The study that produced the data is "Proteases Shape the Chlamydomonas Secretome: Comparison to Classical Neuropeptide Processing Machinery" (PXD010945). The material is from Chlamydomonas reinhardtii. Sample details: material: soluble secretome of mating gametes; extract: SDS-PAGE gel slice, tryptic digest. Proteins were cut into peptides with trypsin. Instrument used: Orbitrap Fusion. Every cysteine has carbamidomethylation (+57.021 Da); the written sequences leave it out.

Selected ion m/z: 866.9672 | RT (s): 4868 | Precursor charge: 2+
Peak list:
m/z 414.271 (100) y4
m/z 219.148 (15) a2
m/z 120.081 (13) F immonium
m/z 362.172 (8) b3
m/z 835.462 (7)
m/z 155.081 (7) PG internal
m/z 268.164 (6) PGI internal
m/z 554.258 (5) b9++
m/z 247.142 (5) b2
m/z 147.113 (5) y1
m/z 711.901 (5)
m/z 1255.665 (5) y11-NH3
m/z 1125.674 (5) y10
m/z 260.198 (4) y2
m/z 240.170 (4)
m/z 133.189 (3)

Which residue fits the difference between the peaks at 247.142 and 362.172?
The spacing of 115.030 matches aspartate (D), whose residue mass is 115.027.

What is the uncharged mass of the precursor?
It is 1731.920 Da, since (m/z − 1.00728) × 2 gives that value.

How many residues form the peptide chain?
15 residues in total.

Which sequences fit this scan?
1. FVDVM[Oxidation]KEQNIVPGIK [0.99]